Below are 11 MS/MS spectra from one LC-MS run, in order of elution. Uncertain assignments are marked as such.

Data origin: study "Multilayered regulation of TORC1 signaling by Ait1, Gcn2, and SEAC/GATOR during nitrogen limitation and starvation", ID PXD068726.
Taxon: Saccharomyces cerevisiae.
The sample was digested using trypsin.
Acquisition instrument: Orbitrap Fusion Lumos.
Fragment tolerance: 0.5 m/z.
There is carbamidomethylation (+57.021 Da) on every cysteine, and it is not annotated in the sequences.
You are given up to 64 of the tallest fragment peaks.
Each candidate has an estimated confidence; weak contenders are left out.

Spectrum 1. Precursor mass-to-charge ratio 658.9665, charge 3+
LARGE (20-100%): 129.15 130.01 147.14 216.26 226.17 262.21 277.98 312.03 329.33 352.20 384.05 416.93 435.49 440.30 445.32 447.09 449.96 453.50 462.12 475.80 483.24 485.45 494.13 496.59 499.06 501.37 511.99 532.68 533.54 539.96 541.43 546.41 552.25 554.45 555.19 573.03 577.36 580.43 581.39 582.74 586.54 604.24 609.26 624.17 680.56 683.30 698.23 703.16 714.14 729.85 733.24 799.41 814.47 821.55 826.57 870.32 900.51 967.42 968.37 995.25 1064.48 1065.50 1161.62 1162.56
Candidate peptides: {"SKTS(ph)AQMPPPHENIDDK": 0.45, "SKT(ph)SAQMPPPHENIDDK": 0.45, "S(ph)KTSAQMPPPHENIDDK": 0.10}
The site of the modification is ambiguous.
Explained peaks (top candidate): y1-H2O+ = 129.15 | y10++ = 581.39 | y2+ = 262.21 | y10+ = 1161.62 | y9+ = 1064.48 | y10+ isotope = 1162.56 | y8+ = 967.42 | y9++ = 532.68 | b7+ = 814.47 | b2+ = 216.26 | y9+ isotope = 1065.50 | y5+ = 604.24 | y8+ isotope = 968.37 | y1+ = 147.14 | b11-H3PO4++ or y10-NH3++ = 573.03 | b5+ = 555.19 | y6+ = 733.24 | b6+ = 683.30 | y7+ = 870.32

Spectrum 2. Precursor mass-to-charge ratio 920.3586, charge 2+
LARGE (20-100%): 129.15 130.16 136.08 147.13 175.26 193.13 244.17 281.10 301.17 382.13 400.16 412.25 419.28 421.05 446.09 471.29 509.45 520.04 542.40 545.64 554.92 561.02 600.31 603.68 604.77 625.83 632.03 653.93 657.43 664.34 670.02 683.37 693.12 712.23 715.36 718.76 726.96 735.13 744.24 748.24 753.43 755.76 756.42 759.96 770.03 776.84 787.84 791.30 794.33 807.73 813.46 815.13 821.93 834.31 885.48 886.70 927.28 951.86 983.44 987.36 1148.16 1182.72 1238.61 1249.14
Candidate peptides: {"SSDSS(ph)S(ph)EDEVKVEGPK": 0.35, "S(ph)S(ph)DSSSEDEVKVEGPK": 0.20, "S(ph)SDSSS(ph)EDEVKVEGPK": 0.15, "S(ph)SDS(ph)SSEDEVKVEGPK": 0.10}
The site of the modification is ambiguous.
Explained peaks (top candidate): y2+ = 244.17 | y1+ = 147.13 | y7+ = 756.42 | y6+ = 657.43 | y8+ = 885.48 | y3+ = 301.17 | y13-H3PO4++ = 726.96 | b5-H3PO4+ = 446.09 | b2+ = 175.26 | b6-H2O+ = 693.12 | y1-H2O+ = 129.15 | y12-H3PO4++ = 683.37

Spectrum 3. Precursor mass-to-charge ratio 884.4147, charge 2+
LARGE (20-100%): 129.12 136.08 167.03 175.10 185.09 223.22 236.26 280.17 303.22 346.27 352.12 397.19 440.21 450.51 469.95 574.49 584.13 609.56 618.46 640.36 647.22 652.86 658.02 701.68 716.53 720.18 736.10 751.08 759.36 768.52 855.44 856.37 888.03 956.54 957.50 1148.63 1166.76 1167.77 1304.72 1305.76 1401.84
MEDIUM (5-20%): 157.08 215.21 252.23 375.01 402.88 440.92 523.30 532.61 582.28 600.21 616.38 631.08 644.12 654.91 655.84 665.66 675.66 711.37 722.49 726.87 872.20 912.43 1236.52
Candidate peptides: {"YSPSS(ph)PLTTNSIHQR": 0.95}
Modified residues: phosphorylation on S5 | Theoretical neutral mass: 1766.7989 Da
Explained peaks: y8+ = 956.54 | y11-H3PO4++ = 618.46 | b5-H2O+ or y10++ = 584.13 | y8+ isotope = 957.50 | y10+ = 1166.76 | y5+ = 640.36 | y7+ = 855.44 | y3+ = 440.21 | y13++ = 759.36 | y10+ isotope = 1167.77 | y2+ = 303.22 | y1+ = 175.10 | y7+ isotope = 856.37 | a2+ = 223.22 | y10-H2O+ = 1148.63 | y1-H2O+ = 157.08

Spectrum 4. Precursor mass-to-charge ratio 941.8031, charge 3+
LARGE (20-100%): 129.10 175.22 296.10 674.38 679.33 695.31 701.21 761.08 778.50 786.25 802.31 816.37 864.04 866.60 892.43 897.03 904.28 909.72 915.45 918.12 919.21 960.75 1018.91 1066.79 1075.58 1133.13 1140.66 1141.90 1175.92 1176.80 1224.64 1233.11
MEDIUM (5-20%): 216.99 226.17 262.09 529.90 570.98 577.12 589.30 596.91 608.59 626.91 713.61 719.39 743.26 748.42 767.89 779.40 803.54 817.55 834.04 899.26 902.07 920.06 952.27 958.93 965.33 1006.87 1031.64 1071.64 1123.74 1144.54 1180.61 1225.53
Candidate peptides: {"FNNSNNSIPRKPS(ph)FPQLQQSANVR": 0.95}
Modified residues: phosphorylation on S13 | Theoretical neutral mass: 2822.3613 Da
Explained peaks: y16-H3PO4++ or y15++ = 918.12 | y10+ = 1140.66 | y7+ = 802.31 | y8+ = 915.45 | y6+ = 674.38 | y21++ = 1224.64 | y21-H3PO4++ = 1175.92 | b18++ = 1075.58 | b7+ = 778.50 | y1+ = 175.22 | b2+ = 262.09 | y10++ = 570.98 | b10+ = 1144.54 | b5+ = 577.12

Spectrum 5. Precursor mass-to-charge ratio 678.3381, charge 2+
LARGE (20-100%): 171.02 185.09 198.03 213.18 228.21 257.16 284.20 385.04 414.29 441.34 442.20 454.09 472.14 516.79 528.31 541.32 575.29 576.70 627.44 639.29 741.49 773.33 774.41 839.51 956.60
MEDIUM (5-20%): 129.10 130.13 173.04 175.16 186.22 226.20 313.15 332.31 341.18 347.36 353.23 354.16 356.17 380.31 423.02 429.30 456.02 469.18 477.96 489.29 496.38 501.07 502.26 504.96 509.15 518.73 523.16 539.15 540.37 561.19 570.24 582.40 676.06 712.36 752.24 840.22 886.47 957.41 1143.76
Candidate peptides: {"STINTSLSS(ph)PLR": 0.60, "STINTSLS(ph)SPLR": 0.35}
The site of the modification is ambiguous.
Explained peaks (top candidate): y7+ = 839.51 | b3-H2O+ = 284.20 | y4-H3PO4+ = 454.09 | b2-H2O+ = 171.02 | y5+ = 639.29 | y5-H3PO4+ = 541.32 | y3+ = 385.04 | y1+ = 175.16 | a5+ = 489.29 | y6+ = 752.24

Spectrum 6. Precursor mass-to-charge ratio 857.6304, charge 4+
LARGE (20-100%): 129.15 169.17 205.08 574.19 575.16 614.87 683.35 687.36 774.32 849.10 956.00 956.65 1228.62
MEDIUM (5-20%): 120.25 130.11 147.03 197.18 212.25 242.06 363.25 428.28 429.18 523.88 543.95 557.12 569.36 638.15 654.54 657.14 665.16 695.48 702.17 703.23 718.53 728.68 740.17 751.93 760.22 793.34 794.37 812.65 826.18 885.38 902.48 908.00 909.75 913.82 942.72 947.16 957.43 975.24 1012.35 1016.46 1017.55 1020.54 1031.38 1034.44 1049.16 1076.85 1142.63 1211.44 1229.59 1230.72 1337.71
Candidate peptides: {"FGS(ph)DTDDDDIDLKPVEGGKDPDNQSLPNSEK": 0.55, "FGSDT(ph)DDDDIDLKPVEGGKDPDNQSLPNSEK": 0.40}
The site of the modification is ambiguous.
Explained peaks (top candidate): y1-H2O+ = 129.15 | y5+ = 574.19 | y18++ = 956.00 | y11+ = 1228.62 | y7+ = 774.32 | y5+ isotope = 575.16 | b2+ = 205.08 | y11++ = 614.87 | y6+ = 687.36 | y9+ = 1016.46 | y11+ isotope = 1229.59 | y8-NH3+ or b24+++ = 885.38 | y1+ = 147.03 | y22+++ = 794.37 | y3+ = 363.25 | y15++ = 793.34 | y9+ isotope = 1017.55 | y20++ = 1076.85 | y8+ = 902.48

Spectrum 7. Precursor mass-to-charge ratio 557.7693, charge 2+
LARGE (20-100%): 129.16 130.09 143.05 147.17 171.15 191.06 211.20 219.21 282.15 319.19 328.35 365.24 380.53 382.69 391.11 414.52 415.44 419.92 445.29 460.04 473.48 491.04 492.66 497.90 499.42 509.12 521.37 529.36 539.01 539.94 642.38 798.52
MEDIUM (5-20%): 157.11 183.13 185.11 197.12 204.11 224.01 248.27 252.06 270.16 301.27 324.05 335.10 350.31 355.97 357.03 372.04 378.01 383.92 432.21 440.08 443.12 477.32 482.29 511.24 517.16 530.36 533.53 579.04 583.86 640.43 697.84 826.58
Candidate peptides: {"SMS(ph)SLPIATK": 0.60, "SMSS(ph)LPIATK": 0.25, "S(ph)MSSLPIATK": 0.10}
The site of the modification is ambiguous.
Explained peaks (top candidate): y5+ = 529.36 | a2+ = 191.06 | y3+ = 319.19 | y1-H2O+ = 129.16 | y6+ = 642.38 | y8-H3PO4+ = 798.52 | b2+ = 219.21 | y1+ = 147.17 | y7++ = 365.24 | y5+ isotope = 530.36 | y4+ = 432.21 | y2+ = 248.27

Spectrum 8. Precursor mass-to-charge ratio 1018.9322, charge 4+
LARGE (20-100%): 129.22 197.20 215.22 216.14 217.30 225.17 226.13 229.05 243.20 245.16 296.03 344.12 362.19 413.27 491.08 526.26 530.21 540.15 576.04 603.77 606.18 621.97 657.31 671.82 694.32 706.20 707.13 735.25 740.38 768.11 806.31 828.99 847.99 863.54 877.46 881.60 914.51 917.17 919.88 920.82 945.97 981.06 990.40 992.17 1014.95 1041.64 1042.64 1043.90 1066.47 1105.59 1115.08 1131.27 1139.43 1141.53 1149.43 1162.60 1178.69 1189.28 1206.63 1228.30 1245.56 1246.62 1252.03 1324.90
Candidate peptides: {"ELVEDADDEKMDIDEEEMLS(ph)DIDAHDANNDVDSKK": 0.90}
Modified residues: phosphorylation on S20 | Theoretical neutral mass: 4071.6610 Da
Explained peaks: a2+ = 215.22 | y16-H3PO4++ = 863.54 | b6+ = 657.31 | b2+ = 243.20 | y1-H2O+ = 129.22 | y3+ = 362.19 | y11++ = 621.97 | y10+ = 1105.59 | y21++ = 1228.30 | y15++ = 828.99 | y9+ or b25+++ = 990.40 | b2-H2O+ = 225.17

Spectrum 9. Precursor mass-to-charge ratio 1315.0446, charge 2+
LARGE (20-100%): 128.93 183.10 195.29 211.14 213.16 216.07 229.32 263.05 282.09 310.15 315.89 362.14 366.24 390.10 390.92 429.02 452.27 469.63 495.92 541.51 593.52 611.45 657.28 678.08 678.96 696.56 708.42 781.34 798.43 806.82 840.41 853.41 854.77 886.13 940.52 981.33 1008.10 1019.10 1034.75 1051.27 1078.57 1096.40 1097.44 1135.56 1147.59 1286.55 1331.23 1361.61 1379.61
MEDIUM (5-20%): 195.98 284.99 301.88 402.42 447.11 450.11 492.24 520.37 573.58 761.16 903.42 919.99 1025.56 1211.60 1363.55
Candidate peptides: {"DVSPDPIFS(ph)PDPADDSSNTSDAGSR": 0.65, "DVS(ph)PDPIFSPDPADDSSNTSDAGSR": 0.25}
The site of the modification is ambiguous.
Explained peaks (top candidate): y14+ = 1379.61 | y4+ = 390.10 | y10+ = 981.33 | y11+ = 1096.40 | b6+ = 611.45 | b9-H3PO4+ = 940.52 | y14-H2O+ = 1361.61 | y11+ isotope = 1097.44 | y4+ isotope = 390.92 | b10+ = 1135.56 | b8-H2O+ = 853.41 | y12+ = 1211.60

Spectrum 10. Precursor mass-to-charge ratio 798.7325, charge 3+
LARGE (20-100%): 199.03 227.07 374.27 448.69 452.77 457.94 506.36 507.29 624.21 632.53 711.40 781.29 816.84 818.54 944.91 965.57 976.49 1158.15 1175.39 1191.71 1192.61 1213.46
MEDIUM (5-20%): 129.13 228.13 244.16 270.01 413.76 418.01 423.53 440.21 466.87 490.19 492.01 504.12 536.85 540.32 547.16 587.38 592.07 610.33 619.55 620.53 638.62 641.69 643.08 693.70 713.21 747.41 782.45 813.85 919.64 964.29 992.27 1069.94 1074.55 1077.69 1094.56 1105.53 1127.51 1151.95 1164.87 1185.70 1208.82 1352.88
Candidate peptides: {"SAPS(ph)PVRNNSLPEFAQLPSFR": 0.65, "SAPSPVRNNS(ph)LPEFAQLPSFR": 0.20, "S(ph)APSPVRNNSLPEFAQLPSFR": 0.15}
The site of the modification is ambiguous.
Explained peaks (top candidate): y10+ = 1191.71 | y4+ = 506.36 | y7+ = 818.54 | y8+ = 965.57 | y4+ isotope = 507.29 | y6++ = 374.27 | b17++ or b18-H3PO4++ = 944.91 | y5+ = 619.55 | y6+ or a7+ = 747.41 | y9+ = 1094.56 | b10-H2O++ = 536.85 | y19-H3PO4++ or y18++ = 1069.94

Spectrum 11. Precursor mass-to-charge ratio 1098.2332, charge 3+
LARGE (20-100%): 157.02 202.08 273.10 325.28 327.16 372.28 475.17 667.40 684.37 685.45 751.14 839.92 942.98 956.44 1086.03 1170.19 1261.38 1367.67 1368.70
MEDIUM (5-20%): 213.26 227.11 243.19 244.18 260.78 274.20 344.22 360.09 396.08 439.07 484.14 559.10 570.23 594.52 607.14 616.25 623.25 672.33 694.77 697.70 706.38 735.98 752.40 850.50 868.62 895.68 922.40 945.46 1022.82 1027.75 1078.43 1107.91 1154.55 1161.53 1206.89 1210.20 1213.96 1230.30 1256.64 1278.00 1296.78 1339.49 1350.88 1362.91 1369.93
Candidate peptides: {"SNAVLS(ph)PTPQVTEHGTIIPSNLASNPLNVNK": 0.50, "SNAVLSPT(ph)PQVTEHGTIIPSNLASNPLNVNK": 0.30, "SNAVLSPTPQVT(ph)EHGTIIPSNLASNPLNVNK": 0.05}
The site of the modification is ambiguous.
Explained peaks (top candidate): b3+ = 273.10 | b2+ = 202.08 | y6+ = 684.37 | y13+ = 1367.67 | b4+ = 372.28 | y6+ isotope = 685.45 | y9+ = 956.44 | y13+ isotope = 1368.70 | b15-H3PO4++ = 751.14 | y6-NH3+ = 667.40 | b8-H3PO4+ = 752.40 | b25-H3PO4++ = 1256.64 | a4+ = 344.22 | y3+ = 360.09 | y2-H2O+ or b5++ = 243.19 | y18++ = 945.46 | b16++ or b8+ = 850.50